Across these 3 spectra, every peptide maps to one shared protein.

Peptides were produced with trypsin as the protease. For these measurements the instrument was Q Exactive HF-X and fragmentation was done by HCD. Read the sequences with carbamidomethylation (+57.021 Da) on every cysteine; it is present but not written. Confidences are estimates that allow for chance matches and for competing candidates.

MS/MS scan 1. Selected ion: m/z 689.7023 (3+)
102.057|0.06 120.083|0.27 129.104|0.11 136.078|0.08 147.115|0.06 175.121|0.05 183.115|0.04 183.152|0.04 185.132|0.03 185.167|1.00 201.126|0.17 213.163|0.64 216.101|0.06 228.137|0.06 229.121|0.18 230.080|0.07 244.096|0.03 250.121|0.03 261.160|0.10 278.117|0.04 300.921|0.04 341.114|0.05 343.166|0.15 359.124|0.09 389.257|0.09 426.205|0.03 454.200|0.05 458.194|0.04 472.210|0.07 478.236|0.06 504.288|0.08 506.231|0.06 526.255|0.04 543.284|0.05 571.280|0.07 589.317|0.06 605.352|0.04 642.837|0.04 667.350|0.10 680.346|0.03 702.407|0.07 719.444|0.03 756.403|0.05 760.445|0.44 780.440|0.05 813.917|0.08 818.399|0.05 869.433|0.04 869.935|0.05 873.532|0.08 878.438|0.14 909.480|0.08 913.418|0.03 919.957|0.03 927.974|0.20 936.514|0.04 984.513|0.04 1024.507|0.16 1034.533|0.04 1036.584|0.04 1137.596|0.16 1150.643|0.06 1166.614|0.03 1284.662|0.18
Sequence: VLVEDNLFLDELYDKNK (0.99)
Labelled peaks: 102.06 = imm. E, 120.08 = imm. F, 129.10 = y1-H2O, 136.08 = imm. Y, 147.12 = y1, 185.17 = a2, 201.13 = VE-CO internal, 213.16 = b2, 228.14 = NL internal, 229.12 = VE internal, 230.08 = DN internal, 261.16 = y2, 341.11 = EDN-H2O internal, 343.17 = DNL internal, 359.12 = EDN internal, 389.26 = y3, 458.19 = VEDN internal, 472.21 = EDNL internal, 504.29 = y4, 642.84 = y10²⁺, 667.35 = y5, 756.40 = y12²⁺, 780.44 = y6, 813.92 = y13²⁺, 869.43 = y14-H2O²⁺, 869.94 = y14-H2O²⁺ M+1, 878.44 = y14²⁺, 909.48 = y7, 927.97 = y15²⁺, 984.51 = y16²⁺, 1024.51 = y8, 1137.60 = y9, 1284.66 = y10

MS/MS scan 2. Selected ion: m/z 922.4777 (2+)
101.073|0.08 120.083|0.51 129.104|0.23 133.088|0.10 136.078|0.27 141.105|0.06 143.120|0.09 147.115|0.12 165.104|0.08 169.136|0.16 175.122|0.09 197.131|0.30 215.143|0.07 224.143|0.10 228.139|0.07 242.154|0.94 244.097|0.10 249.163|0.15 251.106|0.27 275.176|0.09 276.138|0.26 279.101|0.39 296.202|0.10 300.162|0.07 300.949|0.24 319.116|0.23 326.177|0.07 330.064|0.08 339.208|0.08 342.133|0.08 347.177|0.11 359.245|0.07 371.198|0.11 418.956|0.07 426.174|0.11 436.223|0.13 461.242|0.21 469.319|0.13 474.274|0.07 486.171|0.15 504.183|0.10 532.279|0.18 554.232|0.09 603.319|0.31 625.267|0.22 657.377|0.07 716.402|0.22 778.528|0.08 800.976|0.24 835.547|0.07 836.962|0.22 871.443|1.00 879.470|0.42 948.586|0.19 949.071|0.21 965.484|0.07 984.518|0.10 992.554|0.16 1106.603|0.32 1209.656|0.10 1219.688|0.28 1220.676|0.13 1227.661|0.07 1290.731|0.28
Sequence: DYFQALNIYIAAGEQK (0.99)
Labelled peaks: 101.07 = imm. Q, 120.08 = imm. F, 129.10 = y1-H2O, 136.08 = imm. Y, 147.12 = y1, 251.11 = a2, 275.18 = y2, 279.10 = b2, 347.18 = FQA internal, 426.17 = b3, 461.24 = y4, 532.28 = y5, 554.23 = b4, 603.32 = y6, 625.27 = b5, 716.40 = y7, 879.47 = y8, 965.48 = b8, 992.55 = y9, 1106.60 = y10, 1219.69 = y11, 1290.73 = y12

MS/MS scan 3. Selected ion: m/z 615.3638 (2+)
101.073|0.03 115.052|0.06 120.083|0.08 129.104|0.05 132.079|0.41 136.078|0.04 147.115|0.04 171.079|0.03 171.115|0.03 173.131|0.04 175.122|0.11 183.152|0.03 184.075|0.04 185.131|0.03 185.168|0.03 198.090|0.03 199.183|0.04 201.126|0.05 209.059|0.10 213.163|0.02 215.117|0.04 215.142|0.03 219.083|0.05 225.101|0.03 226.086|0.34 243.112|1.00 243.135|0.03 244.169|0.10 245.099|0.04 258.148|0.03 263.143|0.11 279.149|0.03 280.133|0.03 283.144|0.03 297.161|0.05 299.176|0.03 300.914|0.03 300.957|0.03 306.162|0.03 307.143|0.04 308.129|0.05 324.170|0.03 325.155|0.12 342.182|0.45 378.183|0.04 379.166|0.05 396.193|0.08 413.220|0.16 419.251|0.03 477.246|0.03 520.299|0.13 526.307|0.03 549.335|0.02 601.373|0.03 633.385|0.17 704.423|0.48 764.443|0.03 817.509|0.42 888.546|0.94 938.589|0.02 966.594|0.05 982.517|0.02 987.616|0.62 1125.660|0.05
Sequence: NQVAIALTLMR (0.99)
Labelled peaks: 101.07 = imm. Q, 171.12 = VA internal, 175.12 = y1, 185.13 = AI internal, 215.12 = a2, 215.14 = LT internal, 225.10 = b2-H2O, 226.09 = b2-NH3, 243.11 = b2, 299.18 = QVA internal, 306.16 = y2, 324.17 = b3-H2O, 325.16 = b3-NH3, 342.18 = b3, 396.19 = b4-NH3, 413.22 = b4, 419.25 = y3, 520.30 = y4, 526.31 = b5, 549.34 = y10-H2O²⁺, 633.39 = y5, 704.42 = y6, 817.51 = y7, 888.55 = y8, 987.62 = y9

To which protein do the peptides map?
Toxic anion resistance protein (yaaN, A0A1D2LUV1, Brochothrix thermosphacta).

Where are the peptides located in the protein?
VLVEDNLFLDELYDKNK (167-183), DYFQALNIYIAAGEQK (184-199), NQVAIALTLMR (285-295).

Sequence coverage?
Together they cover 44 out of 389 residues (11%).